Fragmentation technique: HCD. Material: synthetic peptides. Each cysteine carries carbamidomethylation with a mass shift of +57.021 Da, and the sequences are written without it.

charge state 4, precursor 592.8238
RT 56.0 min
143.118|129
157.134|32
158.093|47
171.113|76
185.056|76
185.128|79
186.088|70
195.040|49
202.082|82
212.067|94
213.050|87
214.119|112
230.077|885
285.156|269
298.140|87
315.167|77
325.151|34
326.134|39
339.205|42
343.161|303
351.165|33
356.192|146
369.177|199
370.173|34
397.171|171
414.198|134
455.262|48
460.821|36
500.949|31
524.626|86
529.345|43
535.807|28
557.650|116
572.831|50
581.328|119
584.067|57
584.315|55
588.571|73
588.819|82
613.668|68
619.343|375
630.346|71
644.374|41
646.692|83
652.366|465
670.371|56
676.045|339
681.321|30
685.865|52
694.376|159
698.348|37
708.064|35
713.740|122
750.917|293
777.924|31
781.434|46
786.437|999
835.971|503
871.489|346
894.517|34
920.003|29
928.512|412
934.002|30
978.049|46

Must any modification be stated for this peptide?
No reportable modification.

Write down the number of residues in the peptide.
The peptide has 21 residues.

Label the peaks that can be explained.
143.118 internal AV-CO, 157.134 internal LA-CO, 158.093 y1-NH3, 171.113 internal AV, 185.128 internal LA, 186.088 internal NA, 202.082 a2, 212.067 b2-H2O, 213.050 b2-NH3, 214.119 internal VN, 230.077 b2, 285.156 internal AVN, 315.167 a3, 325.151 b3-H2O, 326.134 b3-NH3, 343.161 b3, 356.192 internal AVNA, 397.171 b4-NH3, 414.198 b4, 500.949 y12^3, 524.626 y13^3, 529.345 y4, 557.650 y14^3, 572.831 y9^2, 581.328 y15^3, 588.571 prec-NH3^4, 588.819 prec-NH3^4 M+1, 619.343 y16^3, 630.346 y10^2, 644.374 y5, 652.366 y17^3, 676.045 y18^3, 681.321 b7-NH3, 685.865 y11-NH3^2, 694.376 y11^2, 698.348 b7, 713.740 y19^3, 750.917 y12^2, 777.924 y13-NH3^2, 781.434 y6, 786.437 y13^2, 835.971 y14^2, 871.489 y15^2, 894.517 y7, 920.003 y16-NH3^2, 928.512 y16^2, 978.049 y17^2

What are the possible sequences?
DNLAVNAVALQDHILHDLQLR
Chance of being right: 99%

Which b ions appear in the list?
b2, b3, b4 and b7.

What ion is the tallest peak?
The peak at m/z 786.437 comes from y13^2, that is, the last 13 residues (ALQDHILHDLQLR), charge 2+.

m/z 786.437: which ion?
m/z 786.437 corresponds to y13^2, i.e. the last 13 residues (ALQDHILHDLQLR), charge 2+.

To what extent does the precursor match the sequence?
Calc. m/z 592.8237, error +0.1 ppm.